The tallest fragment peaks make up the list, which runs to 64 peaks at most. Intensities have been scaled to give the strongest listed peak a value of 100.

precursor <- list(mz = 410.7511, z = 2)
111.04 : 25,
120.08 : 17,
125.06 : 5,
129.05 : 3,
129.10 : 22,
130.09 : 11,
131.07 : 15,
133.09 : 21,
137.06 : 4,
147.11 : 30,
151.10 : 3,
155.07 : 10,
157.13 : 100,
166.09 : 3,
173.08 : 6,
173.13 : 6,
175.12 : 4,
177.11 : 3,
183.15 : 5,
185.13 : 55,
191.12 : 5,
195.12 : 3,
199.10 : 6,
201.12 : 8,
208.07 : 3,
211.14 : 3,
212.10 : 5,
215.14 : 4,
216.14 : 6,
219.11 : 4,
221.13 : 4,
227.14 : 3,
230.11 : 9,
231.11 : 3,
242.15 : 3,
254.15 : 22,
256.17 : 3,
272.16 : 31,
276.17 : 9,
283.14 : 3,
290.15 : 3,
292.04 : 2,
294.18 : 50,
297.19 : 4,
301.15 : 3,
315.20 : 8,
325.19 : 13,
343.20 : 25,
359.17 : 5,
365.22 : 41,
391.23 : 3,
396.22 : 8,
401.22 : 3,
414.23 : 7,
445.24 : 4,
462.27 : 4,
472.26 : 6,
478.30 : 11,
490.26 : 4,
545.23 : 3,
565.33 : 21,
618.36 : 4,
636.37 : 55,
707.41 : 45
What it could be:
* LAASIAFK - likely
* LAASLAFK - long shot
These differ only by I and L, which have the same mass.
Annotated peaks, taking the likeliest candidate: 147.11 is y(1) | 294.18 is y(2) | 365.22 is y(3) | 478.30 is y(4) | 565.33 is y(5) | 636.37 is y(6) | 707.41 is y(7) | 185.13 is b(2) | 256.17 is b(3) | 343.20 is b(4) | 129.10 is y(1)-H2O | 130.09 is y(1)-NH3 | 276.17 is y(2)-H2O | 618.36 is y(6)-H2O | 325.19 is b(4)-H2O | 157.13 is a(2) | 315.20 is a(4) | 173.13 is internal SI-CO | 191.12 is internal AF-CO | 201.12 is internal SI | 212.10 is internal AAS-H2O | 219.11 is internal AF | 230.11 is internal AAS | 254.15 is internal ASI-H2O | 272.16 is internal ASI | 120.08 is immonium F

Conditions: Cleaved with trypsin. Precursors were fragmented using HCD; instrument: Q Exactive.